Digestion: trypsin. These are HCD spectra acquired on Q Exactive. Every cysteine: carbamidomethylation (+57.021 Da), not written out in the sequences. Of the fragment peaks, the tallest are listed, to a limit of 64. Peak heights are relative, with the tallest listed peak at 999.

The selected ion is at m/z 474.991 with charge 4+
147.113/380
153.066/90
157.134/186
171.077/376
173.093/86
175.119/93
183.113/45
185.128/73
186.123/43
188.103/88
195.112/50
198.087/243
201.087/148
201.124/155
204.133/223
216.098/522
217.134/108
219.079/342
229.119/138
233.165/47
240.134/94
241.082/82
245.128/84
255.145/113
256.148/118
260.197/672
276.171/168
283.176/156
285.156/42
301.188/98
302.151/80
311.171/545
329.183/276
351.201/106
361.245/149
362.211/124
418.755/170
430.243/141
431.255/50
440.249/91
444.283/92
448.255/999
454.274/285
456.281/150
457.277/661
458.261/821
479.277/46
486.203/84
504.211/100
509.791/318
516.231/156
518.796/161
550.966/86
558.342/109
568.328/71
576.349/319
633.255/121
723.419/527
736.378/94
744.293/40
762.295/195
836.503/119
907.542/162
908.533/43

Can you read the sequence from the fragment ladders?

From precursor m/z 474.991 and charge 4+, the neutral mass comes to 1895.935 Da.

y-ion series, C-terminus onward, starting at 19.018 (water plus a proton):
y1 147.113: +128.095 = K
y2 204.133: +57.020 = G
y3 351.201: +147.068 = F
y4 448.255: +97.054 = P
y5 576.349: +128.094 = K
y6 723.419: +147.070 = F
y7 836.503: +113.084 = L/I
y8 907.542: +71.039 = A
Difference between MH+ and the last y ion: 989.40 = a gap, left open

b series read N-terminus first; origin at a proton (1.007):
b? 504.211: +503.204 = a gap, left open
b? 633.255: +129.044 = E
b? 762.295: +129.040 = E

Across the two ladders, b 762.295 to the complement of y 907.542: 228.11 = tentatively D + L/I, or E + V, or M + P, order unknown

From these steps alone: [gap 503.204]EE[gap 228.11]ALFKPFGK. Mass does not tell L from I, so L stands for either.

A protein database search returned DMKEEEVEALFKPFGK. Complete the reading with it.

503.204: DMKE, 503.205 by calculation
228.11: VE, 228.111 by calculation
Total: 1895.934 Da calculated, 1895.935 Da from the precursor.

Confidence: near certain
Annotation:
448.26,y4
723.42,y6
147.11,y1
219.08,a2
576.35,y5
509.79,y9-H2O++
454.27,y8++
204.13,y2
762.30,b6
418.76,y7++
907.54,y8
518.80,y9++
516.23,int KEEE
430.24,y4-H2O
362.21,y6++
633.26,b5
836.50,y7
351.20,y3
504.21,b4
550.97,y14+++
486.20,b4-H2O
302.15,int PFG
568.33,y10++
186.12,y2-H2O
744.29,b6-H2O